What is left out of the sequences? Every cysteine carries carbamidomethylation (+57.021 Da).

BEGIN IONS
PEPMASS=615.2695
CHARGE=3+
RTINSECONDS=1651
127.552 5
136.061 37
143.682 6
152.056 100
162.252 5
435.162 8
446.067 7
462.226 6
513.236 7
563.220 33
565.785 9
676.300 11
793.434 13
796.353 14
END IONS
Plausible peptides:
1. [-17.0265]-QHGEQLGGGGSGGGGYNNSK, probable
Monoisotopic mass: 1842.7881 Da
Mass error: -0.8 ppm
Share of listed intensity explained: 28%
Bond coverage: 5 of 19
Taxon: Homo sapiens
Measured neutral mass: 1842.787 Da
Order not shown by the fragments: Q1-E4, G7-G12, G13-Y16, N17-K20
Peak assignments:
ion	m/z
b4	435.162
y4	462.226
b5	563.220
b6	676.300
y8	796.353

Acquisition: Origin (species): Homo sapiens. The digestion used trypsin. Data acquired on Q Exactive Plus.